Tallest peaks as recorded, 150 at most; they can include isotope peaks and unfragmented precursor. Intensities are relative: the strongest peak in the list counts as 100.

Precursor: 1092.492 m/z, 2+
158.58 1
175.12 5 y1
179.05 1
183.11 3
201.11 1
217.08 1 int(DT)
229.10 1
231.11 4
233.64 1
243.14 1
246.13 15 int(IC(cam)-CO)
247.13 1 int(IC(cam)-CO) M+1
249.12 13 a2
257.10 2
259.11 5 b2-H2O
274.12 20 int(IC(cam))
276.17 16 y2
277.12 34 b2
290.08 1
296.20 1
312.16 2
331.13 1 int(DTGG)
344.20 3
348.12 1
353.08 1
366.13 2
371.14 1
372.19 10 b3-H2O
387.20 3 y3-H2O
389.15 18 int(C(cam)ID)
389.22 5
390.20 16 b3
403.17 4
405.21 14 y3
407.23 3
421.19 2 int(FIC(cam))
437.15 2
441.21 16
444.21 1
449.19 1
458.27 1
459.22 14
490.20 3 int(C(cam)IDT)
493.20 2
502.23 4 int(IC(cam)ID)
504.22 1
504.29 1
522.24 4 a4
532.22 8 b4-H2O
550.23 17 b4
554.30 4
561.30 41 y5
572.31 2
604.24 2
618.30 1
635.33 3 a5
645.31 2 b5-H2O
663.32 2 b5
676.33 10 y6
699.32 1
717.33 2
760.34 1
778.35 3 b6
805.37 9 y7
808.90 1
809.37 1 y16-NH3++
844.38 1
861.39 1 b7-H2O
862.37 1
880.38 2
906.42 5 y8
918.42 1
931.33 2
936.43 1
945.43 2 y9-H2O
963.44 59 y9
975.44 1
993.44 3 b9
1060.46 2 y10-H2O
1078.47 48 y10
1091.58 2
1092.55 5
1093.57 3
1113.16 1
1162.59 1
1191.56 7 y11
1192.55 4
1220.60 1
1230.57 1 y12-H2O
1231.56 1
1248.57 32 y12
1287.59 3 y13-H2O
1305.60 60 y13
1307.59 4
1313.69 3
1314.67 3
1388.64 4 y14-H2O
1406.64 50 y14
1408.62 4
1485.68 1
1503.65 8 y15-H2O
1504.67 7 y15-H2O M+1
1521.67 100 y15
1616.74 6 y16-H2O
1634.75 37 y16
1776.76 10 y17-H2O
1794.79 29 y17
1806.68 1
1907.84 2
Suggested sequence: EFIC(cam)IDTGGIDGTEDGVETR - almost certain, 99%
Calculated monoisotopic mass: 2182.9688 Da; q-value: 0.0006; Measured neutral mass: 2182.969 Da; Order taken from the database: E1-F2, G16-V17

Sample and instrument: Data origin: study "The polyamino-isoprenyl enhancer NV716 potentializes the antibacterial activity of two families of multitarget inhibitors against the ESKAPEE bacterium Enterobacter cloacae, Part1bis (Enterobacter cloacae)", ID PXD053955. The analysed material came from Enterobacter cloacae. Proteins were cut into peptides with trypsin. The mass spectrometer was Q Exactive Plus. Multiply charged fragments may be listed at their singly charged m/z, since the data were charge-deconvoluted.